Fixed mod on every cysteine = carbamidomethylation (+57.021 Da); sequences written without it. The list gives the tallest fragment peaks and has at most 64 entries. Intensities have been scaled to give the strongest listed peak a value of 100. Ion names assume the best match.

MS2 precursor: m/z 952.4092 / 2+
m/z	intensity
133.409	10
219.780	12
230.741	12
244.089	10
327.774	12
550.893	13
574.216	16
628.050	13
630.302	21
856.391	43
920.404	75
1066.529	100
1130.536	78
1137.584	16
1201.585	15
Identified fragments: 920.404 -> y7 | 1130.536 -> y9 | 1201.585 -> y10 | 574.216 -> b5 | 630.302 -> y5-CH4SO | 856.391 -> y7-CH4SO | 1066.529 -> y9-CH4SO
Candidate peptides:
#1 [Acetyl]-SSQDNEAPLPEGWEM[Oxidation]R (confidence 90%)
Modifications: acetylation on the N-terminus and oxidation on M15; Elemental formula: C79H118N22O31S; Calculated monoisotopic mass: 1902.8054 Da; Explained intensity: 78%; Backbone bonds with an ion: 4 of 15; Protein match: Peptidyl-prolyl cis-trans isomerase (LOC113499248, A0A7E5W5F6); Residues: 2-17; Neutral mass: 1902.804 Da

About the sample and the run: The study covers Spodoptera frugiperda and Trichoplusia ni. Sample conditions: strain: High Five; material: cells; extract: tryptic peptides, high pH reversed-phase prefractionated; method: MaxQuant Andromeda peak list, HCD FTMS. Protease: trypsin. Fragment peaks have been charge-reduced to 1+ wherever their charge could be determined.